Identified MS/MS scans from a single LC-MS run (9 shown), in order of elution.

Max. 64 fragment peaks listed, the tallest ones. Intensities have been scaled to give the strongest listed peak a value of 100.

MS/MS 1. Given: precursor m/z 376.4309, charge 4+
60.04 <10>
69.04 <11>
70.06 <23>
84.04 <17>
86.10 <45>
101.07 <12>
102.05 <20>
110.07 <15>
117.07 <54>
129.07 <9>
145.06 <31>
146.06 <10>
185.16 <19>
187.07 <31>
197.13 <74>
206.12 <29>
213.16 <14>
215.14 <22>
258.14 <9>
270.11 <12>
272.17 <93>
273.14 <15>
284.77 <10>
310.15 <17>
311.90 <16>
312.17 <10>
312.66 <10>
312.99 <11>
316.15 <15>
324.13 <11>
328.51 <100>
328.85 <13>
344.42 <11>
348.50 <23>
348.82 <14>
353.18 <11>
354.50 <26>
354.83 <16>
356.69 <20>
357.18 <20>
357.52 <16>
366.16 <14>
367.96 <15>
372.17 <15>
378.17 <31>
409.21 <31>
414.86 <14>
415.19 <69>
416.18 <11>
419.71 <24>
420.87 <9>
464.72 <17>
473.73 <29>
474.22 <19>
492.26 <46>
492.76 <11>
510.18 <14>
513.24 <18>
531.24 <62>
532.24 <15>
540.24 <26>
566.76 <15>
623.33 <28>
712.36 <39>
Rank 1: ELQADEGHPDVHR
Confidence in the match: 99%
Assigned peaks: 531.24 is y9^2 | 86.10 is imm(L/I) | 409.21 is y7^2 | 378.17 is y10^3 | 473.73 is y8^2 | 206.12 is y3^2 | 623.33 is y5 | 354.50 is y9^3 | 70.06 is imm(P) | 215.14 is a2 | 84.04 is imm(E-H2O) | 464.72 is y8-H2O^2 | 110.07 is imm(H) | 316.15 is y8^3 | 273.14 is y7^3 | 566.76 is y10^2 | 353.18 is b3-H2O | 312.17 is y5^2 | 420.87 is y11^3

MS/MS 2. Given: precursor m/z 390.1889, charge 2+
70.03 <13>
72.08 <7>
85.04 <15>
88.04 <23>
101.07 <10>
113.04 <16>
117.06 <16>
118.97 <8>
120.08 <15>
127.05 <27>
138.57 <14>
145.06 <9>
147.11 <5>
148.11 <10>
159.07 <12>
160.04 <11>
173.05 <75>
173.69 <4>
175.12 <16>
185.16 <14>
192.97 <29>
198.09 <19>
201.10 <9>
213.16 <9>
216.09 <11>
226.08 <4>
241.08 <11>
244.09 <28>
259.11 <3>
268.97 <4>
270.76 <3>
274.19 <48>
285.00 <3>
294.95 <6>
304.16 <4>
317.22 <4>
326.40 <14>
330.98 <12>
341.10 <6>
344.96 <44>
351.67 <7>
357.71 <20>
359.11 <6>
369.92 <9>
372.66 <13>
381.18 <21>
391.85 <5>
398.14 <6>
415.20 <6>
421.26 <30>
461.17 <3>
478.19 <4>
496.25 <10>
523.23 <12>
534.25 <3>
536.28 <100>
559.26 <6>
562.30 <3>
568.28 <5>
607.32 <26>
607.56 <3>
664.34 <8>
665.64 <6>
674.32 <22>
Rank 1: DGADFVR
Confidence in the match: 99%
Assigned peaks: 536.28 is y4 | 173.05 is b2 | 274.19 is y2 | 421.26 is y3 | 244.09 is b3 | 607.32 is y5 | 88.04 is a1 | 381.18 is p-H2O^2 | 175.12 is y1 | 120.08 is imm(F) | 216.09 is a3 | 664.34 is y6 | 72.08 is imm(V) | 304.16 is y5^2 | 226.08 is b3-H2O

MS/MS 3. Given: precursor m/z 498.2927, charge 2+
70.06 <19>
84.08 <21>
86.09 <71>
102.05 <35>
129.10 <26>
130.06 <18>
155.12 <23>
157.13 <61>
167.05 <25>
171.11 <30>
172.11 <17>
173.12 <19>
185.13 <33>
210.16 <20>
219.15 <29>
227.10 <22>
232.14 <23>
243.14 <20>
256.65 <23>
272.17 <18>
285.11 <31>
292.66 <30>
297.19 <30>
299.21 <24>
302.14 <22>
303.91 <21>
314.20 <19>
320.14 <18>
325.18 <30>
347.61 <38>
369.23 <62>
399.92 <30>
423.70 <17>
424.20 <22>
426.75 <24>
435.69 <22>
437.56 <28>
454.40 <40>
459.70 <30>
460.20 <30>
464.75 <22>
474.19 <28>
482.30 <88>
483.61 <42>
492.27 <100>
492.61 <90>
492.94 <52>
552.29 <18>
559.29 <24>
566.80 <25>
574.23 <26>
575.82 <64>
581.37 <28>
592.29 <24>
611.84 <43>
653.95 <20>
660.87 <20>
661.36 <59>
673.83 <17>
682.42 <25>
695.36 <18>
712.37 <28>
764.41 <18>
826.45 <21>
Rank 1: ALETVLPPR
Confidence in the match: 90%
Assigned peaks: 482.30 is y4 | 86.09 is imm(L/I) | 369.23 is y3 | 157.13 is a2 | 185.13 is b2 | 581.37 is y5 | 682.42 is y6 | 272.17 is y2

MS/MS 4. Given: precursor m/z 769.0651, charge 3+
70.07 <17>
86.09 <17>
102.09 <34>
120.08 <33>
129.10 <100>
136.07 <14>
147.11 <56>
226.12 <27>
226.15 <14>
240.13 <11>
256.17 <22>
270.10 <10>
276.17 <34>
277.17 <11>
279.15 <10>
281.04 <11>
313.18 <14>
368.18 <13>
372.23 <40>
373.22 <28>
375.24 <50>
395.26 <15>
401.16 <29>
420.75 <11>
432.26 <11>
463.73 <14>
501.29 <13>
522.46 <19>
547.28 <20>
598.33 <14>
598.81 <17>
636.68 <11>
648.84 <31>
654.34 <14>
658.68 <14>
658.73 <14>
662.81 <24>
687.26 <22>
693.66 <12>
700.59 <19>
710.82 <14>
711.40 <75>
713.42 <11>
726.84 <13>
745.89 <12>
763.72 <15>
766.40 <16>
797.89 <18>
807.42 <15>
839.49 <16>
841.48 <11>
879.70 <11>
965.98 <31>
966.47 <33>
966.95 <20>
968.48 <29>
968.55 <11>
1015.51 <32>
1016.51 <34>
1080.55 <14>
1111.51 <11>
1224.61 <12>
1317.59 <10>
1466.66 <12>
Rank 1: FKVGDEVYGDINEKPLEPQK
Confidence in the match: 99%
Assigned peaks: 129.10 is y1-H2O | 711.40 is y6 | 147.11 is y1 | 375.24 is b3 | 372.23 is y3 | 276.17 is b2 | 120.08 is imm(F) | 1015.51 is y18^2 | 965.98 is y17^2 | 547.28 is b5 | 797.89 is b14^2 | 70.07 is imm(P) | 86.09 is imm(L/I) | 839.49 is y7 | 598.33 is y10^2 | 1466.66 is b13 | 968.55 is y8 | 432.26 is b4

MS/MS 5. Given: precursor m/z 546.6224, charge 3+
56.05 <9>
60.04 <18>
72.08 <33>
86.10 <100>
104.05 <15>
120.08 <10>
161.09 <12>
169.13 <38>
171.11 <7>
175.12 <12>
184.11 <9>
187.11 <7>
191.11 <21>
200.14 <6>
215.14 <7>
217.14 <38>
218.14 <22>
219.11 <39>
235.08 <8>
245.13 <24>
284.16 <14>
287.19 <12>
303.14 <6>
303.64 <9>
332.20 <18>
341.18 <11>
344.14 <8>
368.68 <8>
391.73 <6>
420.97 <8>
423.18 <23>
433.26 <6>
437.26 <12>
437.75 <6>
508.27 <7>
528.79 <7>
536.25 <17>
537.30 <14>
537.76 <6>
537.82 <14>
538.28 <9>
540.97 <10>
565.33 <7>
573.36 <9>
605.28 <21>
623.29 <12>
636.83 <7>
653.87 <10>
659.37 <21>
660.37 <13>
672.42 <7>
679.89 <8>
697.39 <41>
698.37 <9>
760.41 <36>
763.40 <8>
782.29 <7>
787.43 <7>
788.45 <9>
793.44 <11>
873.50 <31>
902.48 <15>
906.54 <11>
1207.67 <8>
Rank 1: HNGNISLDDVIEIAK
Confidence in the match: 90%
Assigned peaks: 86.10 is imm(L/I) | 72.08 is imm(V) | 423.18 is b4 | 605.28 is b6-H2O | 60.04 is imm(S) | 536.25 is b5 | 902.48 is y8 | 623.29 is b6 | 287.19 is y5^2 | 573.36 is y5 | 368.68 is b7^2 | 235.08 is b2-NH3 | 344.14 is LDD internal | 672.42 is y6 | 303.14 is b6-H2O^2

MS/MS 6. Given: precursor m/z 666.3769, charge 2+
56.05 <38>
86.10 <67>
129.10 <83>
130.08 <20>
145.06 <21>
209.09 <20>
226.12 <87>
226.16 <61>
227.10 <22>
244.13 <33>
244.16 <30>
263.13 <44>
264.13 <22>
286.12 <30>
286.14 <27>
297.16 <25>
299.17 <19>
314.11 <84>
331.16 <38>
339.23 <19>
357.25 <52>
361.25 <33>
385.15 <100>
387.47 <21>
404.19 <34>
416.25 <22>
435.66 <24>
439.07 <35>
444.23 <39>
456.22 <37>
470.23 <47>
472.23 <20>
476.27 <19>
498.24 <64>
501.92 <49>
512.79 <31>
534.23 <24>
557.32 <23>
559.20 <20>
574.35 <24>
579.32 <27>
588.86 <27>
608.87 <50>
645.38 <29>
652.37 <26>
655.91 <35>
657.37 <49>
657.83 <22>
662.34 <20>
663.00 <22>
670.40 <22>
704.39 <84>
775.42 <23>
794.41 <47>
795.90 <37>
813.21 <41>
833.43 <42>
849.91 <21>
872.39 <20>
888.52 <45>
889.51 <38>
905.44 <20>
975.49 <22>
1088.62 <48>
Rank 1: DKSIILWDLTK
Confidence in the match: 90%
Assigned peaks: 226.12 is b2-H2O | 129.10 is y1-H2O | 86.10 is imm(L/I) | 608.87 is y10^2 | 657.37 is p-H2O^2 | 1088.62 is y9 | 888.52 is y7 | 444.23 is b4 | 331.16 is b3 | 244.13 is b2 | 361.25 is y3 | 557.32 is b5 | 775.42 is y6 | 670.40 is b6 | 227.10 is b2-NH3 | 416.25 is a4 | 130.08 is y1-NH3 | 662.34 is y5 | 476.27 is y4

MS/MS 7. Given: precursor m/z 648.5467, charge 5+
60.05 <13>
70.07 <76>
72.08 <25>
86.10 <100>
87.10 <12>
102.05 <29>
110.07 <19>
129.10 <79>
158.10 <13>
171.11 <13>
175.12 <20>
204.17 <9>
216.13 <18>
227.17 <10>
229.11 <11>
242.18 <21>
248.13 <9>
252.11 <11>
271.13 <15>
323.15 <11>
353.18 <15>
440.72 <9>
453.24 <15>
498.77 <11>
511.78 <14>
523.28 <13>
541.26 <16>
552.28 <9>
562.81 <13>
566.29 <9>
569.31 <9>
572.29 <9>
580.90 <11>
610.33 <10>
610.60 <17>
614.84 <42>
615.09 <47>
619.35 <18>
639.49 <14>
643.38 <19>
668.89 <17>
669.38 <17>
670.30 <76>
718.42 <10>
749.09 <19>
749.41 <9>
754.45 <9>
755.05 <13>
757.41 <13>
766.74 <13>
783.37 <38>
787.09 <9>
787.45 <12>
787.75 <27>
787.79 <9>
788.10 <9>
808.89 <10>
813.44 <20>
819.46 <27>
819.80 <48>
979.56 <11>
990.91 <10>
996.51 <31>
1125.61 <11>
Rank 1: HNAAFELPDASKPPGTVAIVLKPGYVLYDR
Confidence in the match: 90%
Assigned peaks: 86.10 is imm(L/I) | 670.30 is b6 | 70.07 is imm(P) | 819.80 is y23^3 13C | 783.37 is b7 | 102.05 is imm(E) | 819.46 is y23^3 | 72.08 is imm(V) | 175.12 is y1 | 110.07 is imm(H) | 541.26 is b5 | 353.18 is PPGT internal | 271.13 is b5^2 | 252.11 is b2 | 979.56 is y18^2 | 323.15 is b3 | 718.42 is y12^2 | 808.89 is b16-NH3^2 | 440.72 is b8^2 | 566.29 is y4

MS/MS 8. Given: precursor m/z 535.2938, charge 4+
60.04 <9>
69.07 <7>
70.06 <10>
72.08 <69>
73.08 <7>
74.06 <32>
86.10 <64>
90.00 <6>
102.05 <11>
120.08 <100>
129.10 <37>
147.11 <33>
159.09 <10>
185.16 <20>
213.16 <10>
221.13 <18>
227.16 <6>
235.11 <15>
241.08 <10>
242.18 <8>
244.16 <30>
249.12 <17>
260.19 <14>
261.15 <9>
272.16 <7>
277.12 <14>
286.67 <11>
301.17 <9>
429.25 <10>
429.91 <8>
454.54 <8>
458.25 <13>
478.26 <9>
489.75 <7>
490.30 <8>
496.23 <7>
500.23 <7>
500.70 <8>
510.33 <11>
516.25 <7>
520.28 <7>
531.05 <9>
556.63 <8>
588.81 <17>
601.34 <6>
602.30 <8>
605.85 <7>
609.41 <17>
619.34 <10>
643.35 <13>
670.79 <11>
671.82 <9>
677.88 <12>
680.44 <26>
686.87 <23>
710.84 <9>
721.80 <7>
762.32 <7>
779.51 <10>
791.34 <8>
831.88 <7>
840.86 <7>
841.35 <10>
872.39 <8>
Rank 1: IKFETFSFEETVAVLHLK
Confidence in the match: 99%
Assigned peaks: 120.08 is imm(F) | 72.08 is imm(V) | 86.10 is imm(L/I) | 129.10 is y1-H2O | 147.11 is y1 | 74.06 is y1^2 | 680.44 is y6 | 686.87 is y12^2 | 221.13 is TF-CO internal | 249.12 is TF internal | 235.11 is FS internal | 260.19 is y2 | 643.35 is y11^2 | 458.25 is y12^3 | 510.33 is y4 | 102.05 is imm(E) | 779.51 is y7 | 619.34 is b5 | 60.04 is imm(S) | 301.17 is b5-H2O^2 | 73.08 is imm(V) 13C | 272.16 is TVA internal | 601.34 is b5-H2O

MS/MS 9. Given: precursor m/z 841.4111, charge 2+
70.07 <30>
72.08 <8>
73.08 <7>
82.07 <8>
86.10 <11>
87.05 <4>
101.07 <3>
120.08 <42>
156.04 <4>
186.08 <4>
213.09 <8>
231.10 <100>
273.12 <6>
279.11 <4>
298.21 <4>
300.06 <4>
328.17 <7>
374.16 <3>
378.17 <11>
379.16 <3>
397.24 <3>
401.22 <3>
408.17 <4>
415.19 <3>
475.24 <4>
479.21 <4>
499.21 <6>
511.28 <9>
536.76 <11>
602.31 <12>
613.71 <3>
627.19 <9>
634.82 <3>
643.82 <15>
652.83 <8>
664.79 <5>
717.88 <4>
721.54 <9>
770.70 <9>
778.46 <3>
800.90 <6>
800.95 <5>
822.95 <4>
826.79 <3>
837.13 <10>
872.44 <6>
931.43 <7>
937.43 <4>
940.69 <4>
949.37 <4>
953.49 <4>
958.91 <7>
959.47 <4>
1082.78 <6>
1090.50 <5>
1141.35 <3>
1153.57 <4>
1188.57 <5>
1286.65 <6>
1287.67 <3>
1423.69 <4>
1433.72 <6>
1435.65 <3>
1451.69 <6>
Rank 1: FPNSEALISMLTFPD
Confidence in the match: 90%
Assigned peaks: 231.10 is y2 | 120.08 is imm(F) | 70.07 is imm(P) | 86.10 is imm(L/I) | 872.44 is b8 | 499.21 is PNSEA internal | 87.05 is imm(N) | 959.47 is b9 | 479.21 is y4

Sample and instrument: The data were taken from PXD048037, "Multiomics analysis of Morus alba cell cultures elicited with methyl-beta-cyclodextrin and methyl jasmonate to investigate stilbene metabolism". The sample is from Morus alba. Sample conditions: material: suspension culture cells; extract: total protein, phenol extraction, tryptic digest; time: 72 h. The proteins had been digested by trypsin. Note that the data were acquired on 6550 iFunnel Q-TOF LC/MS with CID fragmentation.